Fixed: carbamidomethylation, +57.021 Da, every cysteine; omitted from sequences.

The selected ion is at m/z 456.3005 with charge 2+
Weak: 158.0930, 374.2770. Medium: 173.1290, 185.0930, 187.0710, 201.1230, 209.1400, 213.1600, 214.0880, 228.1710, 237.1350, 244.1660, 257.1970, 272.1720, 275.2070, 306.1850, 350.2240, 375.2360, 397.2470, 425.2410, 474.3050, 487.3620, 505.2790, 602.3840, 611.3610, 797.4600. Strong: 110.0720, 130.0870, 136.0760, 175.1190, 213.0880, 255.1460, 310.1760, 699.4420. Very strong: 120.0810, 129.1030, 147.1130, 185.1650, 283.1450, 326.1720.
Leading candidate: IVPDLVKK, probability 99%
PTMs: none
Chemical formula: C43H78N10O11
Mass error: +1.4 ppm
Matched intensity: 51%
Bond coverage: 6 of 7
Source protein: Phosphoglycerate kinase (pgk-1, P38667)
Protein positions: 265-272
Measured neutral mass: 910.586 Da
What each peak is:
mz,ion
129.1030,y1-H2O
130.0870,y1-NH3
147.1130,y1
185.1650,a2
213.1600,b2
257.1970,y2-H2O
275.2070,y2
326.1720,internal PDL
350.2240,y6 2+
374.2770,y3
397.2470,a4
425.2410,b4
487.3620,y4
602.3840,y5
699.4420,y6

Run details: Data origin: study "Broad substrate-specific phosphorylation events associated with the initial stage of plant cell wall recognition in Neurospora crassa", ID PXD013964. The biological material was derived from Neurospora crassa. Sample details: strain: FGSC 2489; genotype: wild type; medium: Vogel's salts, pre-grown on 2% sucrose; treatment: cellobiose; dose: 0.5%; time: 2 minute. Peptides were generated by digestion with trypsin. Tandem mass spectra were obtained on Q Exactive.